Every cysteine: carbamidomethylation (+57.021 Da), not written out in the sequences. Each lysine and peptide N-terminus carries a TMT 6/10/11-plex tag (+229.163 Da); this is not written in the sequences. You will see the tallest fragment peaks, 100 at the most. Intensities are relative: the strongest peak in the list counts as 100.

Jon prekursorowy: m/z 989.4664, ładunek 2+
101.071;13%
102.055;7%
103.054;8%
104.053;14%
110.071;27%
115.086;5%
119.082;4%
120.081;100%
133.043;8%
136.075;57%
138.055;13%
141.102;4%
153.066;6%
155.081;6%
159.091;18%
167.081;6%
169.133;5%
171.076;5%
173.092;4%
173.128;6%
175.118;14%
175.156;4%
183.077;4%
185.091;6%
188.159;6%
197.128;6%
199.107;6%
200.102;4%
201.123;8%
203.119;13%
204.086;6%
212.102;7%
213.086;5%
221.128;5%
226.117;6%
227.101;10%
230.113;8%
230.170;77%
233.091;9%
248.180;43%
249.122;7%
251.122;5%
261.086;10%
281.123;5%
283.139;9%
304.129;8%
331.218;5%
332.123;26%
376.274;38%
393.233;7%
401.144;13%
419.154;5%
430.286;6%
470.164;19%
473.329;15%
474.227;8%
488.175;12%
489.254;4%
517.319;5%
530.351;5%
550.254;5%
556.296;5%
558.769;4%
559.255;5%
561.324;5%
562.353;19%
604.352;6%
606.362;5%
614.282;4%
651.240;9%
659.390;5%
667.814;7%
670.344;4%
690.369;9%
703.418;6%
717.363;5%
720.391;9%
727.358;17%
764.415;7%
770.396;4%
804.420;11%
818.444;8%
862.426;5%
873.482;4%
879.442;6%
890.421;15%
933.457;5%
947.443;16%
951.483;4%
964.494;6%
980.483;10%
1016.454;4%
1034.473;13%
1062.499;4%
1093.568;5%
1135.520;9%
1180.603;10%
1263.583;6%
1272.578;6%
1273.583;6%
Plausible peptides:
1) YYGGGYGSTQATFMVF (probable, 90%)
Modifications: only the fixed ones
Calculated mass: 1976.9181 Da
Matched intensity: 34%
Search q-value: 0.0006
Residues whose order the peaks leave open: A11-F16
Fragment annotation:
120.081 → immonium F
230.170 → intact tag
136.075 → immonium Y
727.358 → b5
947.443 → b7
890.421 → b6
104.053 → immonium M
101.071 → immonium Q
1034.473 → b8
1135.520 → b9
393.233 → b1
1263.583 → b10
862.426 → a6
556.296 → b2
670.344 → b4
1016.454 → b8-H2O

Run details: The origin of the sample is Bos taurus. The sample: material: serum. Protease for the digest: trypsin. Tandem mass spectra were obtained on Q Exactive.